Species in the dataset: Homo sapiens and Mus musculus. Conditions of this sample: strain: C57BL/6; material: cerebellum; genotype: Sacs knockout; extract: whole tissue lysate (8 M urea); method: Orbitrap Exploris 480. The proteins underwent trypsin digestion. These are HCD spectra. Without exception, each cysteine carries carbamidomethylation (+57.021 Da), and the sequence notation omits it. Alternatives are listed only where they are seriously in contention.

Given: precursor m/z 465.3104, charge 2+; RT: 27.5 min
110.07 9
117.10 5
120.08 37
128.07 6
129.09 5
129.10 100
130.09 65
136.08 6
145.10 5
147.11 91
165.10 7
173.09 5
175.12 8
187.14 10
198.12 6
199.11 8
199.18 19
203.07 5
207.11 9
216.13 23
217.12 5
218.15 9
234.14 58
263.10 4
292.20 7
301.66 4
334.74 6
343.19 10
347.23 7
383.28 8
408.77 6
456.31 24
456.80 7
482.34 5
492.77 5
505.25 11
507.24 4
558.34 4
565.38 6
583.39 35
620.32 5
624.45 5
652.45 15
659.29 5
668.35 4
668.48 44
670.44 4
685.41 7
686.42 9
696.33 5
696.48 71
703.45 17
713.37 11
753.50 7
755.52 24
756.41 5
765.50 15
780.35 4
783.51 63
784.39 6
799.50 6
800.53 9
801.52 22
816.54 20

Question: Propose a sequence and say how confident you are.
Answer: IIRVTLSK
ID confidence: 99%

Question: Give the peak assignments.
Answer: 147.11 -> y_1 +K | 234.14 -> y_2 +S | 347.23 -> y_3 +L | 703.45 -> y_6 +RVT | 816.54 -> y_7 +I | 408.77 -> y_7++ | 383.28 -> b_3 +IIR | 482.34 -> b_4 +V | 583.39 -> b_5 +T | 292.20 -> b_5++ | 696.48 -> b_6 +L | 783.51 -> b_7 +S | 129.10 -> y_1-H2O | 130.09 -> y_1-NH3 | 216.13 -> y_2-H2O | 217.12 -> y_2-NH3 | 686.42 -> y_6-NH3 | 799.50 -> y_7-NH3 | 565.38 -> b_5-H2O | 765.50 -> b_7-H2O | 199.18 -> a_2 | 668.48 -> a_6 | 755.52 -> a_7 | 456.31 -> precursor-H2O++ | 456.80 -> precursor-NH3++

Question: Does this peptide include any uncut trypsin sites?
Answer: After R3; 1 in total.

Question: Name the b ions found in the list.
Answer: b3, b4, b5, b6 and b7.

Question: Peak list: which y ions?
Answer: y1, y2, y3, y6 and y7.

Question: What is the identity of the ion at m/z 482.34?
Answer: At m/z 482.34: b_4, corresponding to the first 4 residues (IIRV), charge 1+.